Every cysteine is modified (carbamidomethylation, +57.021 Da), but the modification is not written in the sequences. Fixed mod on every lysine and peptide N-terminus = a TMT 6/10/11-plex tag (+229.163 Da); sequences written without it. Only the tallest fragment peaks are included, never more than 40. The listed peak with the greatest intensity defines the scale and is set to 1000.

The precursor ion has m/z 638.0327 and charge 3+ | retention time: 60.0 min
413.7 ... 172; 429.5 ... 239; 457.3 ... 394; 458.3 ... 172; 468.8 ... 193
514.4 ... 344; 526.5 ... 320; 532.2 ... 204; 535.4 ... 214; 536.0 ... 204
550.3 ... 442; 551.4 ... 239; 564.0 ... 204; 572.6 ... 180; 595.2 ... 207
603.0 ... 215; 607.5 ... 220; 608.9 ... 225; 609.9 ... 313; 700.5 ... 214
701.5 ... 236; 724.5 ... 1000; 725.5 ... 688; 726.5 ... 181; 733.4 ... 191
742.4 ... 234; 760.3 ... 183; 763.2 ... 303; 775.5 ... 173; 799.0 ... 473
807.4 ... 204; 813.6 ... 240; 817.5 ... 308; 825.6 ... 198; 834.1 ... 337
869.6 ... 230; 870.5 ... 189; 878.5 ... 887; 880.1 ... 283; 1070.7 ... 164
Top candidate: AEAQALIERELAAAAR
Chance of being right: 99%
Elemental formula: C79[13C]4H143N24[15N]O26
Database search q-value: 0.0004
Interpreted peaks: b(13)++ = 799.0, y(10)++ = 550.3, b(14)++ = 834.1, b(12)++ = 763.2, b(6) = 813.6, y(8)++ = 429.5, y(7) = 701.5, y(14)++ = 742.4, b(15)++ = 869.6, b(5) = 700.5, y(6) = 572.6

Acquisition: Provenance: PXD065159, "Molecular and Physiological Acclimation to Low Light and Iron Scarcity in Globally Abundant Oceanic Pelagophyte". This sample is of Pelagomonas calceolata origin. Sample details: strain: CCMP1756; material: cells; medium: Aquil synthetic seawater; mixed conditions: iron replete, deplete and resupply at high and low light, day and night, plus pooled reference; fraction: 9. The proteins were cleaved with trypsin. Spectra were recorded on LTQ Orbitrap Velos using CID fragmentation. Fragment m/z values are accurate only to about 0.5.